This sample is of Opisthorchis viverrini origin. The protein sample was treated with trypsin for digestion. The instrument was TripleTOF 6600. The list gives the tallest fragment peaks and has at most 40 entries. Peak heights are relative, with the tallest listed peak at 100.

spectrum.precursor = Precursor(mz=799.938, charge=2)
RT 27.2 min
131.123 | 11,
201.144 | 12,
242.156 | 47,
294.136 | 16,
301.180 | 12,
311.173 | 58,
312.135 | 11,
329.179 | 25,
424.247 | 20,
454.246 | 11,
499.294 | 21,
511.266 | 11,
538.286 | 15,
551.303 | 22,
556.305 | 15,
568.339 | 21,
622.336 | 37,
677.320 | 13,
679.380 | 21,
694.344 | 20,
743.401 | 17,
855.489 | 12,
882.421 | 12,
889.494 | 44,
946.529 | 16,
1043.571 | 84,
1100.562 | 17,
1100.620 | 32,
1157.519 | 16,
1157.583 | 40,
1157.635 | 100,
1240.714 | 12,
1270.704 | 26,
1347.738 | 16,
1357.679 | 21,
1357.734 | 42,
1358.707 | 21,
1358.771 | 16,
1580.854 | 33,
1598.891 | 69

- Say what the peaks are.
  y(13) (1157.635), y(11) (1043.571), b(3)-H2O (311.173), y(9) (889.494), y(15) (1357.734), y(6) (622.336), y(14) (1270.704), b(3) (329.179), b(5) (499.294), y(15)++ (679.380), b(4)-H2O (424.247), y(16)++ (743.401), y(10) (946.529), b(15)-H2O (1347.738), b(6) (556.305)

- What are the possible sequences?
  IQSIGGPGGPITSLSSK
Confidence in the match: 0.99
Other contenders: none in contention